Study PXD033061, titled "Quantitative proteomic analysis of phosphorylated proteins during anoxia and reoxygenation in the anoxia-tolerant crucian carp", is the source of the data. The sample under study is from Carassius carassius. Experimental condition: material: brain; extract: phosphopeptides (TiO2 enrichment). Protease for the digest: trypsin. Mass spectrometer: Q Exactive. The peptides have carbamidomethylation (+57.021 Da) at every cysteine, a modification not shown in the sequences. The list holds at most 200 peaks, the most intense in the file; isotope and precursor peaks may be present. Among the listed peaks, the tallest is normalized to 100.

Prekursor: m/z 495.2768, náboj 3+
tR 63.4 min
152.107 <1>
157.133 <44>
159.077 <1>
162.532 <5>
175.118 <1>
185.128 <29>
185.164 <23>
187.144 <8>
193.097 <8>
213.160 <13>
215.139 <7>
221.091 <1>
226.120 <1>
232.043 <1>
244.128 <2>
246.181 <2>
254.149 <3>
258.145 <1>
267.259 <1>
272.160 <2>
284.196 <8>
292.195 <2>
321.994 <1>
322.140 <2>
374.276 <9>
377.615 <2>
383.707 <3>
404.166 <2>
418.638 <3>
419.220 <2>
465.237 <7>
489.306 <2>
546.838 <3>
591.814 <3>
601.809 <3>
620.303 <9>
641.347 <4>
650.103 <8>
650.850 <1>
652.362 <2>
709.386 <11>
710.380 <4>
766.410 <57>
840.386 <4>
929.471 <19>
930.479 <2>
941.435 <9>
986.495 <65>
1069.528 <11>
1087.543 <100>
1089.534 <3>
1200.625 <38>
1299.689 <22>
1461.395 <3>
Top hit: ALVLTGYGGYDKVK, confident
Formula: C69H110N16O20
Calculated monoisotopic mass: 1482.8082 Da
Precursor mass error: +0.2 ppm
Matched intensity: 88%
Bond coverage: 11 of 13
Neutral mass: 1482.809 Da
Peak assignments: 1087.543 -> y(10)+ | 986.495 -> y(9)+ | 766.410 -> y(7)+ | 157.133 -> a(2)+ | 1200.625 -> y(11)+ | 185.128 -> b(2)+ | 185.164 -> int LV-CO | 1299.689 -> y(12)+ | 929.471 -> y(8)+ | 213.160 -> int LV | 1069.528 -> y(10)-H2O+ | 709.386 -> y(6)+ | 374.276 -> y(3)+ | 193.097 -> int GY-CO | 284.196 -> b(3)+ | 187.144 -> int LT-CO | 215.139 -> int LT | 465.237 -> y(8)++ | 641.347 -> y(12)-H2O++ | 591.814 -> y(11)-H2O++ | 383.707 -> y(7)++ | 254.149 -> int LTG-H2O | 322.140 -> int TGY | 652.362 -> y(5)+ | 246.181 -> y(2)+ | 930.479 -> y(8)+ isotope | 244.128 -> int DK | 489.306 -> y(4)+ | 272.160 -> int LTG | 159.077 -> int TG | 221.091 -> int GY